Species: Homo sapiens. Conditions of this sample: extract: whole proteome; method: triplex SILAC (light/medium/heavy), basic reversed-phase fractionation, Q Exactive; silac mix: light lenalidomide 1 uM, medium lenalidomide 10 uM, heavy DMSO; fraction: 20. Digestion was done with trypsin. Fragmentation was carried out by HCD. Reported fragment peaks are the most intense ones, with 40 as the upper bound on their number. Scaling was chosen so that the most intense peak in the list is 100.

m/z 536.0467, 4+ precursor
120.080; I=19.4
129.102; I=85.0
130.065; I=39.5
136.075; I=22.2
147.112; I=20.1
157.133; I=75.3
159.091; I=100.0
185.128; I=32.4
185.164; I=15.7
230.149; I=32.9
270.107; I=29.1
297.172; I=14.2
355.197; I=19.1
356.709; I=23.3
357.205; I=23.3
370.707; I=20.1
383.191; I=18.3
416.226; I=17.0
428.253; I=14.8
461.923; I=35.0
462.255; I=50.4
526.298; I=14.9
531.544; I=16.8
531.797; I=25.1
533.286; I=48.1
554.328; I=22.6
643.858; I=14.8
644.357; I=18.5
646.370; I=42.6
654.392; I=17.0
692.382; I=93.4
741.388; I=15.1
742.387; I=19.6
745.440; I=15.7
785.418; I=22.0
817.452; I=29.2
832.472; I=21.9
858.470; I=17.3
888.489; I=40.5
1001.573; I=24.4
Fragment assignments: y1 +K 147.112, y4 +EHL 526.298, y5 +K 654.392, y6 +Y 817.452, y7 +A 888.489, y8 +L 1001.573, y11^2 +GDI 643.858, y12^2 +P 692.382, y12^3 461.923, y13^2 +W 785.418, y1-H2O 129.102, b5-H2O 554.328, b6-NH3 741.388, b6-H2O^2 370.707, parent-H2O^4 531.544, LA-CO internal 157.133, LA internal 185.128, TK internal 230.149, PGD internal 270.107, PGDI internal 383.191, TKW internal 416.226, imm. Y 136.075, imm. W 159.091, y12^3 isotope 462.255, parent-H2O^4 isotope 531.797, y11^2 isotope 644.357
Top hit: QTITKWPGDILAYKEHLK
How sure: very strong, 99%
Chemical formula: C100H157N25O27
Theoretical neutral mass: 2140.1681 Da
Backbone bonds with an ion: 9 of 17
Order not shown by the fragments: Q1-K5, G8-I10, E15-L17